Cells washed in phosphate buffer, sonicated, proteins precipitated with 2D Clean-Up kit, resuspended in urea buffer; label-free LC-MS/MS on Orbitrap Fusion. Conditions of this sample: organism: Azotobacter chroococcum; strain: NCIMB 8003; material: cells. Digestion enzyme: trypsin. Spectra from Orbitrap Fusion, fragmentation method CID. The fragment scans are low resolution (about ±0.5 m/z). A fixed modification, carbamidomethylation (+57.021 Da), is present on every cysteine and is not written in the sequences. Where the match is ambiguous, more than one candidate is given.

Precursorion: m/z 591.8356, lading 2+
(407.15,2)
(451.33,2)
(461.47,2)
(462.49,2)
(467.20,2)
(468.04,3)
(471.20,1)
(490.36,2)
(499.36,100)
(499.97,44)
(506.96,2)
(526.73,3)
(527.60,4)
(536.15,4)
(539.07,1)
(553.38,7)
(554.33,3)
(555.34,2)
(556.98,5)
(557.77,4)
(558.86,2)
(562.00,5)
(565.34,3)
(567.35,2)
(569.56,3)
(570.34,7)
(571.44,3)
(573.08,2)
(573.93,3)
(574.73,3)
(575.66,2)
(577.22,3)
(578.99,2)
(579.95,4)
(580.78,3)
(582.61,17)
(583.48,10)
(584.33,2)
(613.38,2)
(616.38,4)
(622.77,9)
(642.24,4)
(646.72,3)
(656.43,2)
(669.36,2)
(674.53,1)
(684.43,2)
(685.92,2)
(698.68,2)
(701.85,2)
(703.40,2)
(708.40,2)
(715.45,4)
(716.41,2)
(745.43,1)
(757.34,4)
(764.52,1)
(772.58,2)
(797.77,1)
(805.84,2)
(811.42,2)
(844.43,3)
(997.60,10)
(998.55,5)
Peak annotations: y5 616.38; y6 715.45; y9 997.60; y9++ 499.36; b6 567.35; parent-H2O++ 582.61; y6 M+1 716.41; y9 M+1 998.55
Rank 1: ANPGQVNELLK (confidence 0.90)
Modifications: none
Molecular formula: C51H87N15O17
Mass error: +13.7 ppm
Backbone bonds with an ion: 3 of 10
Neutral mass: 1181.657 Da
Order taken from the database: A1-N2, P3-Q5, N7-K11